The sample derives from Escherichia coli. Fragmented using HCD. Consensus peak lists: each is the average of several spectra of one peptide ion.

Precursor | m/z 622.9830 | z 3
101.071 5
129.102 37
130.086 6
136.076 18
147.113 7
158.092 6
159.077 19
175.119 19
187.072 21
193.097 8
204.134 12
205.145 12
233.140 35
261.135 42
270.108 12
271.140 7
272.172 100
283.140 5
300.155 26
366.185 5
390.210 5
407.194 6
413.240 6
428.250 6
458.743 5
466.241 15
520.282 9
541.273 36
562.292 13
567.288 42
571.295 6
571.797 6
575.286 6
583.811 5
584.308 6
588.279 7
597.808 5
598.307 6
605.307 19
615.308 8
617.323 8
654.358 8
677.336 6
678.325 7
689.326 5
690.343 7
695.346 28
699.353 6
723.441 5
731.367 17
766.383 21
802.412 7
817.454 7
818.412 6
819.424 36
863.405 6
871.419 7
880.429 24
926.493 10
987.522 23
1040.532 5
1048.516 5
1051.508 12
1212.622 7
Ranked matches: {"DALIKYDPANAQTYQR": "99%"}
Modifications: none
Formula: C82H127N23O27
Intensity explained: 40%
Bond coverage: 11 of 15
Residues whose order the peaks leave open: D1-A2, K5-D7, Y14-Q15
Marked peaks: 175.12 = y1+, 466.24 = y3+, 567.29 = y4+, 695.35 = y5+, 766.38 = y6+, 880.43 = y7+, 1048.52 = y9+, 187.07 = b2+, 300.16 = b3+, 413.24 = b4+, 819.42 = b7+, 458.74 = b8++, 987.52 = b9+, 158.09 = y1-NH3+, 677.34 = y5-H2O+, 678.33 = y5-NH3+, 863.41 = y7-NH3+, 159.08 = a2+, 283.14 = internal PAN, 407.19 = internal KYD, 520.28 = internal IKYD, 101.07 = immonium Q, 136.08 = immonium Y